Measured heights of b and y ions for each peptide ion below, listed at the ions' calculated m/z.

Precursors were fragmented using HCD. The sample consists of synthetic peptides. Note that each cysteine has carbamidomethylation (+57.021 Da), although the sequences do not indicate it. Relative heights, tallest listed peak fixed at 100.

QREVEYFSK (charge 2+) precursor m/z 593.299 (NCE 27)
147.113 48 y1
234.145 100 y2
285.167 5 b2
321.664 3 b5(2+)
381.213 31 y3
403.196 9 b6(2+)
414.210 3 b3
476.730 7 b7(2+)
513.278 8 b4
520.246 8 b8(2+)
529.269 2 y8(2+)
544.277 35 y4
642.321 62 b5
673.319 8 y5
772.388 4 y6
805.384 59 b6
901.430 6 y7
952.452 68 b7
1039.484 37 b8

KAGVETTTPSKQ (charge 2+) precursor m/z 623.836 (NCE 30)
147.076 76 y1
200.139 16 b2
275.171 35 y2
356.229 23 b4
459.256 95 y4
485.272 15 b5
550.801 19 b11(2+)
560.304 23 y5
762.399 21 y7
788.415 100 b8
891.442 21 y8
972.500 81 b10
1047.532 43 y10
1100.595 40 b11
1118.569 39 y11

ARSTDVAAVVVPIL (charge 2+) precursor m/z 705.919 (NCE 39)
132.102 2 y1
228.146 2 b2
245.186 22 y2
315.178 1 b3
342.239 66 y3
351.182 11 b7(2+)
386.701 22 b8(2+)
416.225 1 b4
436.235 6 b9(2+)
441.307 5 y4
531.252 35 b5
630.321 10 b6
701.358 22 b7
772.395 93 b8
871.463 100 b9
970.532 89 b10
1069.600 38 b11

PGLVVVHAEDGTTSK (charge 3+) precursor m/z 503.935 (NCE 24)
147.113 3 y1
155.081 27 b2
268.166 15 b3
335.193 4 y3
351.719 32 b7(2+)
367.234 11 b4
387.237 16 b8(2+)
451.758 6 b9(2+)
466.302 14 b5
473.217 23 y9(2+)
493.262 7 y5
509.272 13 b10(2+)
522.751 13 y10(2+)
565.371 13 b6
572.286 25 y11(2+)
588.306 4 b12(2+)
608.289 5 y6
621.820 38 y12(2+)
678.362 36 y13(2+)
706.873 100 y14(2+)
737.331 10 y7
808.368 26 y8
945.427 11 y9
1074.558 3 b11
1175.605 4 b12

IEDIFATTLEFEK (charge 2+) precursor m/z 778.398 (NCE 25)
147.113 2 y1
243.134 35 b2
276.155 3 y2
358.161 74 b3
423.224 9 y3
471.245 18 b4
543.279 1 y9(2+)
552.266 8 y4
618.313 7 b5
665.350 7 y5
689.350 5 b6
766.398 15 y6
790.398 2 b7
867.446 36 y7
891.446 1 b8
938.483 58 y8
1085.551 100 y9
1198.635 14 y10
1313.662 49 y11
1442.705 8 y12

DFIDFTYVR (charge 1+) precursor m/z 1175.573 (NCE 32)
175.119 26 y1
263.103 17 b2
274.187 4 y2
376.187 11 b3
437.251 6 y3
491.214 16 b4
538.298 5 y4
638.282 5 b5
685.367 100 y5
739.330 7 b6
800.394 4 y6
902.393 2 b7
913.478 2 y7
1060.546 46 y8

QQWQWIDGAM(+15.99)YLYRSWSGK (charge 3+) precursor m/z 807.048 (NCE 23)
257.124 19 b2
443.204 14 b3
717.845 19 y12(2+)
775.359 67 y13(2+)
831.901 86 y14(2+)
924.941 100 y15(2+)
988.970 29 y16(2+)
1082.010 43 y17(2+)

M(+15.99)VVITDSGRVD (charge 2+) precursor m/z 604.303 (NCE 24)
233.113 2 y2
247.111 57 b2
346.180 100 b3
446.236 5 y4
459.264 22 b4
481.251 2 y9(2+)
488.250 5 b9(2+)
533.268 14 y5
537.784 12 b10(2+)
560.311 5 b5
648.295 19 y6
675.338 2 b6
749.342 66 y7
862.427 76 y8
961.495 59 y9

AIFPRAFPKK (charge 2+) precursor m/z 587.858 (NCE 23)
185.128 20 b2
275.208 3 y2
332.197 7 b3
372.261 23 y3
422.264 9 y7(2+)
450.758 4 b8(2+)
495.798 49 y8(2+)
514.806 13 b9(2+)
519.329 3 y4
552.340 6 y9(2+)
656.388 5 b6
803.456 55 b7
843.520 26 y7
990.588 29 y8
1028.604 100 b9

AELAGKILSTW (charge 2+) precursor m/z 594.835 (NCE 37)
201.087 100 b2
205.097 48 y1
306.145 23 y2
314.171 27 b3
385.208 7 b4
393.177 2 y3
442.230 3 b5
506.261 2 y4
619.345 2 y5
683.409 11 b7
747.440 2 y6
796.493 4 b8
804.461 13 y7
875.499 12 y8
988.583 3 y9

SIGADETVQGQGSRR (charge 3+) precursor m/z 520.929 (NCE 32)
201.123 6 b2
258.145 2 b3
494.768 3 y9(2+)
559.289 9 y10(2+)
616.803 7 y11(2+)
652.321 5 y12(2+)
680.832 100 y13(2+)

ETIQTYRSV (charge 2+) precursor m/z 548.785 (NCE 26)
118.086 2 y1
205.118 8 y2
231.098 18 b2
344.182 3 b3
361.219 18 y3
377.198 8 y6(2+)
433.740 16 y7(2+)
472.240 3 b4
484.264 2 y8(2+)
524.283 38 y4
573.288 1 b5
625.330 100 y5
736.351 24 b6
753.389 92 y6
866.473 30 y7
892.452 4 b7
967.521 2 y8
979.484 1 b8

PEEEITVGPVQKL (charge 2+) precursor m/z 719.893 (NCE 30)
132.102 17 y1
227.103 83 b2
260.197 47 y2
356.145 62 b3
388.255 20 y3
485.188 100 b4
584.377 24 y5
598.272 38 b5
641.398 98 y6
654.346 4 b12(2+)
699.320 23 b6
740.466 24 y7
798.388 15 b7
841.514 70 y8
855.409 12 b8
954.598 29 y9
1051.531 8 b10
1083.641 18 y10
1212.683 40 y11
1341.726 15 y12

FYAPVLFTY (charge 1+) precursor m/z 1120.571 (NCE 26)
283.129 7 y2
311.139 8 b2
382.176 15 b3
430.197 4 y3
479.229 7 b4
543.281 7 y4
578.297 33 b5
691.381 60 b6
739.403 100 y6
810.440 36 y7
838.450 39 b7
939.497 13 b8